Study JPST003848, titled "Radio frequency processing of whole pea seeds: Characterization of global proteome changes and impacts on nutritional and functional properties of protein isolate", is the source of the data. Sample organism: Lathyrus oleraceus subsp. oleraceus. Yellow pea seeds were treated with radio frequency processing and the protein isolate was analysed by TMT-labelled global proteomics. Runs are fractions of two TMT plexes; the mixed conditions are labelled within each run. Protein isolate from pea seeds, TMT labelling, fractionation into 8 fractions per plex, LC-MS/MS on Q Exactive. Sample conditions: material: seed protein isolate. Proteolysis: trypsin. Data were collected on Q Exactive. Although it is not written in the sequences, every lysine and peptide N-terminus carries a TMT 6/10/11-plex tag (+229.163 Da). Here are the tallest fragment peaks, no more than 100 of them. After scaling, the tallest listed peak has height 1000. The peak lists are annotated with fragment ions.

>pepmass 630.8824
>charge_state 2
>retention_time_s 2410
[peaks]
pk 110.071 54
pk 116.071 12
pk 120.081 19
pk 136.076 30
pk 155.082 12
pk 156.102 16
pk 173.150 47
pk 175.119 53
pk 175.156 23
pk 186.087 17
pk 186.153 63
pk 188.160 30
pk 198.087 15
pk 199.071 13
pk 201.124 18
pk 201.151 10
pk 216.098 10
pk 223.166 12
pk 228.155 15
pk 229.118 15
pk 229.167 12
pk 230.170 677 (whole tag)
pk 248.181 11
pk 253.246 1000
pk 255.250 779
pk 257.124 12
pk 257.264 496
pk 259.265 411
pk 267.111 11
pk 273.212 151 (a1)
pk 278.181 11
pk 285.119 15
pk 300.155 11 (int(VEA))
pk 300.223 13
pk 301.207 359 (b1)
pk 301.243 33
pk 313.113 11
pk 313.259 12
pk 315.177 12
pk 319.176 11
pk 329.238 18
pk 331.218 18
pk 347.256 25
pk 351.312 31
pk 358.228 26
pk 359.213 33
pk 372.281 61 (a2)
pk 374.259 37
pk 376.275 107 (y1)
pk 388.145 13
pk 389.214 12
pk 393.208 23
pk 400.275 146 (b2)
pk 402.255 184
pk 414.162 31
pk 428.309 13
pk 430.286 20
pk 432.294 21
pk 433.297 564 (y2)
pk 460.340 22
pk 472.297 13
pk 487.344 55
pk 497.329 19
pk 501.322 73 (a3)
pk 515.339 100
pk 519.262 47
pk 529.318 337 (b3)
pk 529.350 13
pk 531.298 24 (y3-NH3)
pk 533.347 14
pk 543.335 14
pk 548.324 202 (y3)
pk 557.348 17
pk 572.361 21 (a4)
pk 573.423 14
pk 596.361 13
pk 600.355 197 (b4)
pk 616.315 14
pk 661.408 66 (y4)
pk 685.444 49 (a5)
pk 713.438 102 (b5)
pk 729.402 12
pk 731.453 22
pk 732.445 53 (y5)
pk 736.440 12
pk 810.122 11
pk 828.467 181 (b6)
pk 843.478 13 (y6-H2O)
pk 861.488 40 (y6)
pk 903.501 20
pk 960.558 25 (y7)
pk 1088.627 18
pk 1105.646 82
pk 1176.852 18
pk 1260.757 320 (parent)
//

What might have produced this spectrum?
1) AVEALN[Deamidated]GK [99%]